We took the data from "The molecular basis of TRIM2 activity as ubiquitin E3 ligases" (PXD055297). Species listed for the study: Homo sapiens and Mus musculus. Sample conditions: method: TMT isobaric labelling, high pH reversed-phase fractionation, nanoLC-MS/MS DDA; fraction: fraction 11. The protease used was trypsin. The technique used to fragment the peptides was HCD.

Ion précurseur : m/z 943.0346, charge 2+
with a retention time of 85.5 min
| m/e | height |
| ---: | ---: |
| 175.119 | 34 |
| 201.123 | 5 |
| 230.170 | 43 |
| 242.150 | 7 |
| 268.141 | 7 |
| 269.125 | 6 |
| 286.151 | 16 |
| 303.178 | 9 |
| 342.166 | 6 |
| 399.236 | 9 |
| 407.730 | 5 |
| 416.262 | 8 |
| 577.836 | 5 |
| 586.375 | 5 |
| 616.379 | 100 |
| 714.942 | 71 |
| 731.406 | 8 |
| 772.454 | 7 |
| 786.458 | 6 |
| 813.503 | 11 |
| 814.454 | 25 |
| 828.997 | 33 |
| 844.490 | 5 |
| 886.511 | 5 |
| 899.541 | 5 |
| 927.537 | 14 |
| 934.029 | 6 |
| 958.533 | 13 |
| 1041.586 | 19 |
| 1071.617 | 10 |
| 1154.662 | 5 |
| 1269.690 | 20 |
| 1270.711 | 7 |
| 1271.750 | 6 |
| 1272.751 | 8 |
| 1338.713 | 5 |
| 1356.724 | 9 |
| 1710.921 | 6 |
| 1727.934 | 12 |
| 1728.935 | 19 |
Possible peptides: {"[Acetyl]-ADIDK[TMT6plex]LNIDSIIQR": "60%", "[Acetyl]-ADLDK[TMT6plex]LNIDSIIQR": "35%"}
Peak identities for the leading candidate:
* 175.119 = y1
* 201.123 = int. SI
* 230.170 = intact tag
* 242.150 = int. IQ
* 286.151 = y2-NH3
* 303.178 = y2
* 342.166 = b3
* 399.236 = y3-NH3
* 416.262 = y3
* 577.836 = b8^2
* 586.375 = int. IDK[TMT6plex]
* 616.379 = y5
* 714.942 = y10^2
* 731.406 = y6
* 772.454 = y11^2
* 786.458 = a5
* 814.454 = b5
* 828.997 = y12^2
* 844.490 = y7
* 886.511 = y13^2
* 899.541 = a6
* 927.537 = b6
* 934.029 = precursor-H2O^2
* 958.533 = y8
* 1041.586 = b7
* 1071.617 = y9
* 1154.662 = b8
* 1269.690 = b9
* 1338.713 = b10-H2O
* 1356.724 = b10